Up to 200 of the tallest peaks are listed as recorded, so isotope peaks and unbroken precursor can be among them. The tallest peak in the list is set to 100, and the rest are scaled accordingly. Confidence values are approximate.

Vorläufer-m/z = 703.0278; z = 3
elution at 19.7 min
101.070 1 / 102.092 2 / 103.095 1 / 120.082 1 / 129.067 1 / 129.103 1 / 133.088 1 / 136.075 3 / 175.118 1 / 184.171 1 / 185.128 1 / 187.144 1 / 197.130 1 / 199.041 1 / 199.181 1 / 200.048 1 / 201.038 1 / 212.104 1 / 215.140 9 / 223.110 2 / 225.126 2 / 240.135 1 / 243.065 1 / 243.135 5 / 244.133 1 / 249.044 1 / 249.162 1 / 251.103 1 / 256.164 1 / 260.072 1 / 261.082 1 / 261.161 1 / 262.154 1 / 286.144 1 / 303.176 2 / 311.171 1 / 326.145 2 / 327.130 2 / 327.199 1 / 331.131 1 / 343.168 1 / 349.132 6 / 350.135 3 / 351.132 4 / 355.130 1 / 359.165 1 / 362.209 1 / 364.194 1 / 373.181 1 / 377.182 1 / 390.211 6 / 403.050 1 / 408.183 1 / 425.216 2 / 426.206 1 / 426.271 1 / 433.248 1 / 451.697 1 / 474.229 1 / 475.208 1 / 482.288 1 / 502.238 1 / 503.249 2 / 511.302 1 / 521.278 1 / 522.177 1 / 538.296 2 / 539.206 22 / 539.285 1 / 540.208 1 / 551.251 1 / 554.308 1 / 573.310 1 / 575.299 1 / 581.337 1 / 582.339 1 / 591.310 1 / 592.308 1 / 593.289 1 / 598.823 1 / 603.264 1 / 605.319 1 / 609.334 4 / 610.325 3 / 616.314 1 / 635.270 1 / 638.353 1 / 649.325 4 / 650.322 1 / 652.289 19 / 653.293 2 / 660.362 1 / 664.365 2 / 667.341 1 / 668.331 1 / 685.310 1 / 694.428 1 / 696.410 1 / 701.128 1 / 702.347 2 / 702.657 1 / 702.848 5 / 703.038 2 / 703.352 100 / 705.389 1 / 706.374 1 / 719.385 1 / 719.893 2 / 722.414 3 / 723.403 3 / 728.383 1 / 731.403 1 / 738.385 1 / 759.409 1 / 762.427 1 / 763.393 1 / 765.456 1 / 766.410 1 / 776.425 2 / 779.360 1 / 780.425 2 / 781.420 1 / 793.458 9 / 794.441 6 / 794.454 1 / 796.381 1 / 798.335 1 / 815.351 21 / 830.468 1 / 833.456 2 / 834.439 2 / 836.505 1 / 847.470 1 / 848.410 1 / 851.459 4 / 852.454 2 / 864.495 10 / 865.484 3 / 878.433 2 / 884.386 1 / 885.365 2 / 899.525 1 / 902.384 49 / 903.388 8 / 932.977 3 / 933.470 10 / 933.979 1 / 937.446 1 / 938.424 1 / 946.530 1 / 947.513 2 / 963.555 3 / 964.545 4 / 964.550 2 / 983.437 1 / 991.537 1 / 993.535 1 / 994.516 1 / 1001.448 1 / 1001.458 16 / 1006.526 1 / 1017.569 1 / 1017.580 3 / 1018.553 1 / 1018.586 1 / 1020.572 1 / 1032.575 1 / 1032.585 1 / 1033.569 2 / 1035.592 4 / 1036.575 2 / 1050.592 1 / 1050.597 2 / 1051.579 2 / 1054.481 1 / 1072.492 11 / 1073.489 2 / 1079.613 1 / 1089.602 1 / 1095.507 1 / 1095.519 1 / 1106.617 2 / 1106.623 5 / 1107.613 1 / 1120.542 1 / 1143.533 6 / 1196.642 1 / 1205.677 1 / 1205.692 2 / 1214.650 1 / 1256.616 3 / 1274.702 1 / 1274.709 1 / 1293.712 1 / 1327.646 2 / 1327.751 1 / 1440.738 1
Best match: EIPNNVLALAAVSYLC[Methylthio]SQR (near certain)
Molecular formula: C91H151N25O28S2; Theoretical neutral mass: 2106.0602 Da; Error: +0.7 ppm; Backbone bonds with an ion: 14 of 18; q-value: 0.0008; Protein's organism: Trypanosoma brucei; Precursor neutral mass: 2106.062 Da; Residues the ladder does not order: E1-I2, P3-V6
Annotated peaks: y1 +R (175.118) | y2 +Q (303.176) | y3 +S (390.211) | y4 +C[Methylthio] (539.206) | y5 +L (652.289) | y6 +Y (815.351) | y6^2+ (408.183) | y7 +S (902.384) | y7^2+ (451.697) | y8 +V (1001.458) | y9 +A (1072.492) | y10 +A (1143.533) | y11 +L (1256.616) | y12 +A (1327.646) | y13 +L (1440.738) | y17^2+ (932.977) | b2 +EI (243.135) | b6 (667.341) | b7 +L (780.425) | b8 +A (851.459) | b9 +L (964.545) | b10 +A (1035.592) | b11 +A (1106.623) | b12 +V (1205.692) | y3-NH3 (373.181) | y4-NH3 (522.177) | y5-NH3 (635.270) | y6-NH3 (798.335) | y7-H2O (884.386) | y7-NH3 (885.365) | y8-H2O (983.437) | y9-H2O (1054.481) | b2-H2O (225.126) | b5-NH3 (551.251) | b6-H2O (649.325) | b7-H2O (762.427) | b7-NH3 (763.393) | b8-H2O (833.456) | b8-NH3 (834.439) | b9-H2O (946.530) | b9-NH3 (947.513) | b10-H2O (1017.580) | b10-NH3 (1018.553) | b11-NH3 (1089.602) | b13-H2O (1274.709) | a2 (215.140) | int. LA (185.128) | int. PN (212.104) | int. SY-CO (223.110) | int. SY (251.103) | int. ALA (256.164) | int. PNN (326.145) | int. PNNV (425.216) | int. PNNVL (538.296) | int. PNNVLA (609.334) | imm Q (101.070) | imm Y (136.075) | y4 isotope (540.208) | b6-H2O isotope (650.322) | y5 isotope (653.293) | y7 isotope (903.388) | b10-H2O isotope (1018.586) | y9 isotope (1073.489)

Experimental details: The sample is from Trypanosoma brucei. Recorded for this sample: strain: procyclic form; material: cells; genotype: N-terminal BioID2 fusion of TbUnc119 (3HA-BioID2-TbUnc119), cumate-inducible; treatment: proximity biotinylation bait: TbUnc119; extract: streptavidin affinity-purified biotinylated proteins, on-bead trypsin digest. Digestion enzyme: trypsin. Mass spectrometer used: TripleTOF 5600.